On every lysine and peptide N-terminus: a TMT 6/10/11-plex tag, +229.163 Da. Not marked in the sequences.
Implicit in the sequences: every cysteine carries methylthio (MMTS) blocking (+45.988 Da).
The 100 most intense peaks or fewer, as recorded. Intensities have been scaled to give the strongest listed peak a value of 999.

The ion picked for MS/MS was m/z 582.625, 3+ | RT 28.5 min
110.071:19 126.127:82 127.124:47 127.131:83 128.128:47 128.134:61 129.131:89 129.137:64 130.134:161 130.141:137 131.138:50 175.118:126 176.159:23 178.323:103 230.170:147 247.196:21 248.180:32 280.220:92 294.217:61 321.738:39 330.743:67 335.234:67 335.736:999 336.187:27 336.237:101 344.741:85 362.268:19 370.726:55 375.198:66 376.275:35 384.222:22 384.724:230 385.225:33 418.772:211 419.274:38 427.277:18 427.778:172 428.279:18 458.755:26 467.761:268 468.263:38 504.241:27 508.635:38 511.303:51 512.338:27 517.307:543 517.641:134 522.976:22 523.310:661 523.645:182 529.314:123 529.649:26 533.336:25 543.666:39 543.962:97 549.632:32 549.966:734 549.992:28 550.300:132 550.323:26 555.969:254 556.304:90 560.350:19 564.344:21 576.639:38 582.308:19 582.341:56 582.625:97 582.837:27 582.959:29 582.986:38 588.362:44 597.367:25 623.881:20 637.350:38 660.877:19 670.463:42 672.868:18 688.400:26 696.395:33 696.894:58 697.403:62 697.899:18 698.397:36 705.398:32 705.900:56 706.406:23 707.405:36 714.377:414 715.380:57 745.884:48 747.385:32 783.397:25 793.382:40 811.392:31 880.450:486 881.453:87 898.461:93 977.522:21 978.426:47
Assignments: 175.118 (y1 +R); 375.198 (y3 +AE); 504.241 (y4 +E); 714.377 (y6 +PI); 978.426 (y8 +PS[Phospho]); 294.217 (b1^2 +K); 384.724 (b2^2 +T[Phospho]); 783.397 (y7-H3PO4); 880.450 (y8-H3PO4); 670.463 (b2-H3PO4); 335.736 (b2-H3PO4^2); 467.761 (b4-H3PO4^2); 637.350 (b7-H3PO4^2); 672.868 (b8-H3PO4^2); 549.966 (parent-H3PO4^3); 582.625 (parent^3); 230.170 (intact tag); 126.127 (tag reporter); 127.124 (tag reporter); 127.131 (tag reporter); 128.128 (tag reporter); 128.134 (tag reporter); 129.131 (tag reporter); 129.137 (tag reporter); 130.134 (tag reporter); 130.141 (tag reporter); 131.138 (tag reporter); 336.237 (b2-H3PO4^2 isotope); 385.225 (b2^2 isotope); 468.263 (b4-H3PO4^2 isotope); 550.300 (parent-H3PO4^3 isotope); 582.959 (parent^3 isotope); 715.380 (y6 isotope); 881.453 (y8-H3PO4 isotope)
Suggested sequence: KT[Phospho]PS[Phospho]PIEAER
Confidence in the match: 0.99
Alternatives: none
Chemical formula: C64[13C]8H124N16[15N]2O27P2
Bonds covered: 6 of 9
Protein: Titin (Ttn, A2ASS6)
Protein positions: 12868-12877
Taxon: Mus musculus
Observed mass: 1744.853 Da

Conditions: The material is from Mus musculus. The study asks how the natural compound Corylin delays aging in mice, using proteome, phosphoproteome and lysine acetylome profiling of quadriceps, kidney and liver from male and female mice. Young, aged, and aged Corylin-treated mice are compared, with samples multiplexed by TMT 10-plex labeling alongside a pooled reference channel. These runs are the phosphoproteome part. Experimental condition: strain: C57BL/6J; material: quadriceps muscle; extract: TiO2 phosphopeptide enrichment (acetyl-lysine flow-through); sex: female; mixed groups: young, aged, aged + Corylin, pooled reference. Cleavage enzyme: trypsin. Instrument of acquisition: Orbitrap Fusion Lumos.